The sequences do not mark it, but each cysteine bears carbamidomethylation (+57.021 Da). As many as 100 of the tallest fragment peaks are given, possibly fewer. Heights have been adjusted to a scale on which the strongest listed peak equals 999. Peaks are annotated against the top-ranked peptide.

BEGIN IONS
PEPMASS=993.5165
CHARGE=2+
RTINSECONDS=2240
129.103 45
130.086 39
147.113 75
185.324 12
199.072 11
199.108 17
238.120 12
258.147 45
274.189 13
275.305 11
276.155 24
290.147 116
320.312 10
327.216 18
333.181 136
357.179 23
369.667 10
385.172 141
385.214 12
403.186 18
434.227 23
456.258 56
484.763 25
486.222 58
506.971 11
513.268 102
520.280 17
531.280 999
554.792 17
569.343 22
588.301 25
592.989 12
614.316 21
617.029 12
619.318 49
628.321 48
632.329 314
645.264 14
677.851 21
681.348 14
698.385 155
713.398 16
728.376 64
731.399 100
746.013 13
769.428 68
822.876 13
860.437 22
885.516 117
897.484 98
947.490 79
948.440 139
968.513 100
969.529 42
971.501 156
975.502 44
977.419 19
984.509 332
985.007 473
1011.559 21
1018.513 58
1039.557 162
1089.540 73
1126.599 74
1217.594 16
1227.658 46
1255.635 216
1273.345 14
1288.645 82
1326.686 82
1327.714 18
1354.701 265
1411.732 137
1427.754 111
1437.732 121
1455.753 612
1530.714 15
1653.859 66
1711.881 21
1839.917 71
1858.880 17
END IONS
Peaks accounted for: y1 +K at 147.11, y2 +E at 276.16, y3 +G at 333.18, y4 +T at 434.23, y5 +P at 531.28, y6 +T at 632.33, y7 +V at 731.40, y8 +E at 860.44, y10 +AS at 1018.51, y11 +A at 1089.54, y12 +Q at 1217.59, y13 +A at 1288.65, b3 +RVA at 327.22, b4 +E at 456.26, b5 +L at 569.34, b6 +E at 698.39, b7 +A at 769.43, b8 +Q at 897.48, b9 +A at 968.51, b9++ at 484.76, b10 +A at 1039.56, b10++ at 520.28, b11 +S at 1126.60, b12 +E at 1255.64, b12++ at 628.32, b13 +V at 1354.70, b13++ at 677.85, b14 +T at 1455.75, b14++ at 728.38, b16 +PT at 1653.86, b18 +GE at 1839.92, y1-H2O at 129.10, y1-NH3 at 130.09, y2-H2O at 258.15, y5-H2O at 513.27, y6-H2O at 614.32, b11-H2O++ at 554.79, b12-H2O++ at 619.32, b14-H2O at 1437.73, a10 at 1011.56, a14 at 1427.75, precursor-H2O++ at 984.51, precursor-NH3++ at 985.01, internal-TP at 199.11, internal-TPTG at 357.18, internal-PTGE at 385.17
Proposed sequence: RVAELEAQAASEVTPTGEK
How sure: confident
Competing matches: none in contention
Chemical formula: C83H140N24O32 | Precursor mass error: +6.0 ppm | Share of listed intensity explained: 81% | Bonds covered: 16 of 18 | From protein: Homer protein homolog 3 (HOMER3, Q9NSC5) | Protein's organism: Homo sapiens | Neutral mass: 1985.018 Da

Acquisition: The biological material was derived from Homo sapiens. Fragmented using HCD.